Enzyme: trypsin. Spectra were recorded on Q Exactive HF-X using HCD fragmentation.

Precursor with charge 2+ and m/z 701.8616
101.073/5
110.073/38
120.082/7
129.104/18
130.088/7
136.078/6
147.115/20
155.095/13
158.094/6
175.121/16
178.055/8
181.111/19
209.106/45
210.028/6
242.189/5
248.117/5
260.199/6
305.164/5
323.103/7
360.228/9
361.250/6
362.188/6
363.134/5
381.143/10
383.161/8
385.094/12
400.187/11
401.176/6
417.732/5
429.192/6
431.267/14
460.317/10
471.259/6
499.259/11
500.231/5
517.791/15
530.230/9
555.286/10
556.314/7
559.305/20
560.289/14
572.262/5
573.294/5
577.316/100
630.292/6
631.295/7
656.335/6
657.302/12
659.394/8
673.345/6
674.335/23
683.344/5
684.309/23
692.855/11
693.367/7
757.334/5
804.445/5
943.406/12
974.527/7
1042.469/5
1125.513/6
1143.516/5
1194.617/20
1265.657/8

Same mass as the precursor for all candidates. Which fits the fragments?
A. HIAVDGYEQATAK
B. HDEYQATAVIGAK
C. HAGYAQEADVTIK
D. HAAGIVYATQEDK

(C)
Matched b and y ions: 2 for A, 2 for B, 15 for C and 4 for D.

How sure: high
Peak annotations: 209.106: b2+, 110.073: H immonium, 147.115: y1+, 1194.617: y11+, 181.111: a2+, 129.104: y1-H2O+, 560.289: y10-H2O++, 943.406: b9+, 692.855: prec-H2O++, 400.187: internal-AQEA, 460.317: y4+, 1265.657: y12+, 130.088: y1-NH3+, 974.527: y9+, 260.199: y2+, 361.250: y3+, 429.192: b4+, 1125.513: b11-H2O+, 136.078: Y immonium, 1042.469: b10+, 1143.516: b11+, 572.262: b11++, 757.334: b7+, 242.189: y2-H2O+, 500.231: b5+, 248.117: b3-H2O+, 101.073: Q immonium